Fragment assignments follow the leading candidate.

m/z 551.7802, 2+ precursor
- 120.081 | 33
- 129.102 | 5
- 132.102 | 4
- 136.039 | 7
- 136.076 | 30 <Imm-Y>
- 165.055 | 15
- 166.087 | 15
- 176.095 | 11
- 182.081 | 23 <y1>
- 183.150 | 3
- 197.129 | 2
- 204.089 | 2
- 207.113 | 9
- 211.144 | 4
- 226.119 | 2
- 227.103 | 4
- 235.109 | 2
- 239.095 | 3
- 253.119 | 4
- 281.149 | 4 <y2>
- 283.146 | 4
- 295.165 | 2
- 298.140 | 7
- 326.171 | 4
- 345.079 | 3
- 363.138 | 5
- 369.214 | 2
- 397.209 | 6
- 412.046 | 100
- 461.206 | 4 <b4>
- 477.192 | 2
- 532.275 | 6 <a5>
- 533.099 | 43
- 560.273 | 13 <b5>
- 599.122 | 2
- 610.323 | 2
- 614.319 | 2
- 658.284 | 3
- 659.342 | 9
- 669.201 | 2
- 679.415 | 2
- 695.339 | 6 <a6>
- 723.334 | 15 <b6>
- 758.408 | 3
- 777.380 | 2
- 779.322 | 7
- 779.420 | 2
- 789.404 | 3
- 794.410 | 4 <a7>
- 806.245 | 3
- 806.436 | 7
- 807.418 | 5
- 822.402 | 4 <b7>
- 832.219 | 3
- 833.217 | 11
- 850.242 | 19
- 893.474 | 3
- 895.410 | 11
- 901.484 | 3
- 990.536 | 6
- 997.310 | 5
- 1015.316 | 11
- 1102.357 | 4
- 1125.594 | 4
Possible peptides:
#1 YPEAVYVVY, very high
Modified residues: none
Elemental formula: C55H75N9O15
Mass error: +6.9 ppm
Cleavages seen: 5 of 8
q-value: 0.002
Organism: Homo sapiens

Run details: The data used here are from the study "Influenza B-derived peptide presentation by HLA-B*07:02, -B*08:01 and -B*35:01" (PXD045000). The analysed material came from Homo sapiens. The sample: strain: C1R.B*35:01; material: B-lymphoblastoid cells; genotype: transfected with HLA-B*35:01; treatment: uninfected; extract: HLA class I peptides immunopurified with W6/32 antibody; fraction: pool 3. These are peptides measured without any protease digest. MS instrument: Q Exactive.